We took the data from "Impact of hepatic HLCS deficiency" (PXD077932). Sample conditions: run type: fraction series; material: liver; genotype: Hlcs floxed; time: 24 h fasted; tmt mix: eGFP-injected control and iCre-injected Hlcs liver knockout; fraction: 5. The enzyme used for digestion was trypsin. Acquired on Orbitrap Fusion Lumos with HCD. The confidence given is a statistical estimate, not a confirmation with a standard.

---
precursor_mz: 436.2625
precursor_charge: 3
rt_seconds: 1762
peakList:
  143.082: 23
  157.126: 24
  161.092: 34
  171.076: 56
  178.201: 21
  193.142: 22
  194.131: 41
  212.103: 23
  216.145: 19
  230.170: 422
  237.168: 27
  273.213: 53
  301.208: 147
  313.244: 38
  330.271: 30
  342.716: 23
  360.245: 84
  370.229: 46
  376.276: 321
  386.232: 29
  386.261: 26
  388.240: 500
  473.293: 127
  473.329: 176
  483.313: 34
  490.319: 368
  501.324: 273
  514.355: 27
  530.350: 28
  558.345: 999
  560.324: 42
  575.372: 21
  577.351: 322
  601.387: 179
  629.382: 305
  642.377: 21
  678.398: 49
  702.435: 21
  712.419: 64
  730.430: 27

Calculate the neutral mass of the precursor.
Neutral mass: 1305.766 Da; formula: (m/z − 1.00728) × 3.

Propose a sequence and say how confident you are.
[TMT6plex]-ASIGATSNK[TMT6plex]
Confidence in the match: very high, 99%

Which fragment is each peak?
* 558.35 = b4
* 388.24 = b2
* 230.17 = whole tag
* 490.32 = y2
* 577.35 = y3
* 376.28 = y1
* 629.38 = b5
* 501.32 = b3
* 601.39 = a5
* 473.33 = a3
* 301.21 = b1
* 473.29 = y2-NH3
* 360.25 = a2
* 712.42 = b6-H2O
* 273.21 = a1
* 678.40 = y4
* 370.23 = b2-H2O
* 560.32 = y3-NH3
* 483.31 = b3-H2O
* 530.35 = a4
* 730.43 = b6
* 702.44 = a6

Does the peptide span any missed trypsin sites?
The peptide contains none.

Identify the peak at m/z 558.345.
Ion b4 is the peak at m/z 558.345: the first 4 residues (ASIG), charge 1+.